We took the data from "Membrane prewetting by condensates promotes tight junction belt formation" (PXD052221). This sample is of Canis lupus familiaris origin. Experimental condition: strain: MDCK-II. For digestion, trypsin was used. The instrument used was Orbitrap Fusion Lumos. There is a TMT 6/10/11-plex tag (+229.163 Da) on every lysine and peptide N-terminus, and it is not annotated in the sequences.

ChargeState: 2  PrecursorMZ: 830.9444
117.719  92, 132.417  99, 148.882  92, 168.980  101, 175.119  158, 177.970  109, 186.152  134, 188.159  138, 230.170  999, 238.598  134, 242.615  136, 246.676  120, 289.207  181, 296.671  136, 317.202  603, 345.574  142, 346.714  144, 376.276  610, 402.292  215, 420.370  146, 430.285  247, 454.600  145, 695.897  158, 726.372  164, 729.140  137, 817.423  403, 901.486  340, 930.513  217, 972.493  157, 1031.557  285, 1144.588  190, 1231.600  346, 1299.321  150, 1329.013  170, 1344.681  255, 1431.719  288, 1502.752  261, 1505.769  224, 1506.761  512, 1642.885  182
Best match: SISNEGLTLNNNR (very high)
Modified residues: only the fixed ones; Chemical formula: C65[13C]4H118N21[15N]O25; Calculated mass: 1659.8743 Da; Precursor error: -0.0 ppm; Bond coverage: 7 of 12; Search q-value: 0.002; Source protein: Calmodulin regulated spectrin associated protein family member 2 (CAMSAP2, A0A8C0S2D4); Protein positions: 464-476; Taxon: Canis lupus
Labelled peaks: y1 175.12 | cleaved tag 230.17 | a1 289.21 | b1 317.20 | a2 402.29 | b2 430.29 | b6 817.42 | y8 901.49 | b7 930.51 | b8 1031.56 | y11 1231.60 | y12 1344.68